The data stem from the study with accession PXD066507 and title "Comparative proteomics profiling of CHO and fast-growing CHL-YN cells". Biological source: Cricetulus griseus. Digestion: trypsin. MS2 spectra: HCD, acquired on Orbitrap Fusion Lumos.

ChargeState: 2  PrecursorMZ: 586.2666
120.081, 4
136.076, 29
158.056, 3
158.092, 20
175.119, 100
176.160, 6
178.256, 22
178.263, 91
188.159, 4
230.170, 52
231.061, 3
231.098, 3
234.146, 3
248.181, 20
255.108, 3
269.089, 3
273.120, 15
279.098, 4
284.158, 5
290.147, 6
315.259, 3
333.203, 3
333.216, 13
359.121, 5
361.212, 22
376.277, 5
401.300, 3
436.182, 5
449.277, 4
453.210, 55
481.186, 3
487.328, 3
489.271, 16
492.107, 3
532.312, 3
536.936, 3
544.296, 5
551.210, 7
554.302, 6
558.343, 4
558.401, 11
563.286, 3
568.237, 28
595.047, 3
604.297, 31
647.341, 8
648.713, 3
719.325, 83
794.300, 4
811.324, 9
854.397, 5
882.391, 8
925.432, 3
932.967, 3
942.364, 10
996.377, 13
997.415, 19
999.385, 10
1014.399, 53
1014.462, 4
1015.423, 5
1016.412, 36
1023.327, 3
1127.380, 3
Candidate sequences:
* (+229.16)-MQDDYDR - 0.99
Modifications: a TMT 6/10/11-plex tag on the N-terminus; Formula: C45[13C]4H75N12[15N]O18S; Calculated monoisotopic mass: 1170.5178 Da; Intensity explained: 58%; Backbone bonds with an ion: 6 of 6; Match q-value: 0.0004; Precursor neutral mass: 1170.519 Da; Order taken from the database: none
Fragment ions:
120.081, 4 [unassigned]
136.076, 29 [Y immonium]
158.056, 3 [unassigned]
158.092, 20 [y1-NH3]
175.119, 100 [y1]
176.160, 6 [unassigned]
178.256, 22 [unassigned]
178.263, 91 [unassigned]
188.159, 4 [unassigned]
230.170, 52 [tag ion]
231.061, 3 [DD internal]
231.098, 3 [unassigned]
234.146, 3 [unassigned]
248.181, 20 [unassigned]
255.108, 3 [unassigned]
269.089, 3 [unassigned]
273.120, 15 [y2-NH3]
279.098, 4 [DY internal]
284.158, 5 [unassigned]
290.147, 6 [y2]
315.259, 3 [unassigned]
333.203, 3 [unassigned]
333.216, 13 [a1]
359.121, 5 [QDD internal]
361.212, 22 [b1]
376.277, 5 [unassigned]
401.300, 3 [unassigned]
436.182, 5 [y3-NH3]
449.277, 4 [unassigned]
453.210, 55 [y3]
481.186, 3 [unassigned]
487.328, 3 [unassigned]
489.271, 16 [b2]
492.107, 3 [unassigned]
532.312, 3 [unassigned]
536.936, 3 [unassigned]
544.296, 5 [unassigned]
551.210, 7 [y4-NH3]
554.302, 6 [unassigned]
558.343, 4 [unassigned]
558.401, 11 [unassigned]
563.286, 3 [unassigned]
568.237, 28 [y4]
595.047, 3 [unassigned]
604.297, 31 [b3]
647.341, 8 [unassigned]
648.713, 3 [unassigned]
719.325, 83 [b4]
794.300, 4 [y6-NH3]
811.324, 9 [y6]
854.397, 5 [a5]
882.391, 8 [b5]
925.432, 3 [unassigned]
932.967, 3 [unassigned]
942.364, 10 [unassigned]
996.377, 13 [unassigned]
997.415, 19 [b6]
999.385, 10 [unassigned]
1014.399, 53 [unassigned]
1014.462, 4 [unassigned]
1015.423, 5 [unassigned]
1016.412, 36 [unassigned]
1023.327, 3 [unassigned]
1127.380, 3 [unassigned]